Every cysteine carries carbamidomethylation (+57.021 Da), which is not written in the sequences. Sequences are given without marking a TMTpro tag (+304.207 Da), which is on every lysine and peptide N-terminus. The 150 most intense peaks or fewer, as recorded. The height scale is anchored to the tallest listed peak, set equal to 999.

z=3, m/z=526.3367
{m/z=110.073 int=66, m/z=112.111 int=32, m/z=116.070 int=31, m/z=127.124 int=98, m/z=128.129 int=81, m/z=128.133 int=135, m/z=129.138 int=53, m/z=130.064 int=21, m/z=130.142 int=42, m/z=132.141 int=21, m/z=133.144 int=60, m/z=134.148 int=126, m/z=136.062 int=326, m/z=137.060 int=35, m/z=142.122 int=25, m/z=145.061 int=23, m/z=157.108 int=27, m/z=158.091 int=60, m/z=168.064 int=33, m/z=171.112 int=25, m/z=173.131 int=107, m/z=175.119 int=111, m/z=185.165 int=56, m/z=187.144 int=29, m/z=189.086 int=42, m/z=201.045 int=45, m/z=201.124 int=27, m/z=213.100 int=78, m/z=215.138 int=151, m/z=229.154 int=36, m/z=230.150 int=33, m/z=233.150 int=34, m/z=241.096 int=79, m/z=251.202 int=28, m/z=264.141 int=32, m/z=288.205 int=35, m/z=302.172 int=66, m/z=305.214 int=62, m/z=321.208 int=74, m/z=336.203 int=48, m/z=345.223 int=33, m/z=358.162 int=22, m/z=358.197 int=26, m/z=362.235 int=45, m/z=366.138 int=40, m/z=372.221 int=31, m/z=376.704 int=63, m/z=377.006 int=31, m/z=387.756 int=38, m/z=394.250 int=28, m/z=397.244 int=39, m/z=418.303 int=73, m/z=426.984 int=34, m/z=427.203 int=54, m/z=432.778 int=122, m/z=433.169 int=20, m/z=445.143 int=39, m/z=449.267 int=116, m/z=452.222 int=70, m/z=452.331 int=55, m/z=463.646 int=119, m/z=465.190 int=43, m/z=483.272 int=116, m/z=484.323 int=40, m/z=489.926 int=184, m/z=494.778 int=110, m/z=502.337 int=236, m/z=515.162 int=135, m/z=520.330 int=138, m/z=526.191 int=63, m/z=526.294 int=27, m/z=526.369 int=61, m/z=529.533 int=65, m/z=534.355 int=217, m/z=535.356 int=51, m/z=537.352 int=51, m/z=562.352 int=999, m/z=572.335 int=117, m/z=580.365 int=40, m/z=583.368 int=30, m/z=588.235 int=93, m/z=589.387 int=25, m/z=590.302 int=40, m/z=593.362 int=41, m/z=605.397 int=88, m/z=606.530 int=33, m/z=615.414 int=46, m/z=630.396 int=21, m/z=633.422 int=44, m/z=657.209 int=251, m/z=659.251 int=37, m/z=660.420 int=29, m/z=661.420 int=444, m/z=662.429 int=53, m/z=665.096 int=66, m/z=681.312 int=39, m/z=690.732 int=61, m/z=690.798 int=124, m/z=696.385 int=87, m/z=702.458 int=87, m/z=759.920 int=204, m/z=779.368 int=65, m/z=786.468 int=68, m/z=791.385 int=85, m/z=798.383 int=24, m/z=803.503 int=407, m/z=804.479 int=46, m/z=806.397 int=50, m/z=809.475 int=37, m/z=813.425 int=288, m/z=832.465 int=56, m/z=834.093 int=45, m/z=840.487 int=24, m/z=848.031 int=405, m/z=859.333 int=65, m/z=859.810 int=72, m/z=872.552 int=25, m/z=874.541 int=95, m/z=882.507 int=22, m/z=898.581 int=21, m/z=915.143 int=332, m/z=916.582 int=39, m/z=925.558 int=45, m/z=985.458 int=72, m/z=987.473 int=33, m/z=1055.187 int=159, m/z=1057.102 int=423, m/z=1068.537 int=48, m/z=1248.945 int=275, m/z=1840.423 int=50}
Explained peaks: 175.119: y1, 288.205: y2, 502.337: y4, 615.414: y5, 702.458: y6, 803.503: y7, 916.582: y8, 449.267: b2, 562.352: b3, 661.420: b4, 157.108: y1-H2O, 158.091: y1-NH3, 372.221: y3-NH3, 484.323: y4-H2O, 786.468: y7-NH3, 898.581: y8-H2O, 534.355: a3, 633.422: a4, 520.330: p-H2O+++, 302.172: internal LTS, 305.214: intact tag, 127.124: reporter ion, 128.129: reporter ion, 128.133: reporter ion, 129.138: reporter ion, 130.142: reporter ion, 132.141: reporter ion, 133.144: reporter ion, 134.148: reporter ion, 535.356: a3 iso1, 662.429: b4 iso1
Top hit: SGLVLTSILTLR
Conf.: secure, 99%
Next best: -
Chemical formula: C65[13C]7H130N16[15N]2O20 | Calculated mass: 1575.9884 Da | Mass error: -0.1 ppm | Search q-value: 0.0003 | Source protein: Myelin-associated glycoprotein (MAG, P20916) | Residues: 466-477 | Protein's organism: Homo sapiens | Measured neutral mass: 1575.988 Da | Residues whose order the peaks leave open: S1-G2, L9-T10

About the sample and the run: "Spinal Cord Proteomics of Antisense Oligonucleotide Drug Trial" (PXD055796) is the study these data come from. The sample analysed here came from Homo sapiens. Sample details: run type: fraction series; material: spinal cord tissue; extract: high-pH reversed-phase peptide fraction; fraction: 62. Digestion of the proteins employed trypsin. Mass spectrometer Orbitrap Astral, fragmentation HCD.